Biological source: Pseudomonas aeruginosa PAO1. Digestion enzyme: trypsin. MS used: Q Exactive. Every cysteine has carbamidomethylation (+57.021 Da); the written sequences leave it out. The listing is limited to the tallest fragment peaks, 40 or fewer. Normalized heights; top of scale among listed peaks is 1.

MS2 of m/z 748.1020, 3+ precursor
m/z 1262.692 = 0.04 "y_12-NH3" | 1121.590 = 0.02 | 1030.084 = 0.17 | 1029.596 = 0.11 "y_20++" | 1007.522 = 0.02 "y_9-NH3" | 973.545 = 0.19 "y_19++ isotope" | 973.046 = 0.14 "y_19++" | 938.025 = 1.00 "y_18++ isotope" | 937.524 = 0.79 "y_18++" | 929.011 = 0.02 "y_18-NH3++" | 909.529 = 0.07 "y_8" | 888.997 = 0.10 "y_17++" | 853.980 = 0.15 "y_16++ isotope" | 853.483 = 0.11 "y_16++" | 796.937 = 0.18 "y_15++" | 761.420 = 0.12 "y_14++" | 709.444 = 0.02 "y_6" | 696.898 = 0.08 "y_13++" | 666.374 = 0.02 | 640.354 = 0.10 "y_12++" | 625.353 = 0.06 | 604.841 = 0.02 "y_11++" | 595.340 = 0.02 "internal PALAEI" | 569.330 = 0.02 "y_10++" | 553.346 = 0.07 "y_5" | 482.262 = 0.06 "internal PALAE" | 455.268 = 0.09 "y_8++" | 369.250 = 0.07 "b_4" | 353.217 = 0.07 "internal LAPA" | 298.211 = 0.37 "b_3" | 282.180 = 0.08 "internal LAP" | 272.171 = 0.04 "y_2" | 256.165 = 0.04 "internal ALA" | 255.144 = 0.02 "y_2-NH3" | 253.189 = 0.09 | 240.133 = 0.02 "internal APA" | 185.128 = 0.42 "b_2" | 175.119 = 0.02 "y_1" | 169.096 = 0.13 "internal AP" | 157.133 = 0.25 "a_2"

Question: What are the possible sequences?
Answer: ALLAPALAEIAALDAERPALPR - 0.99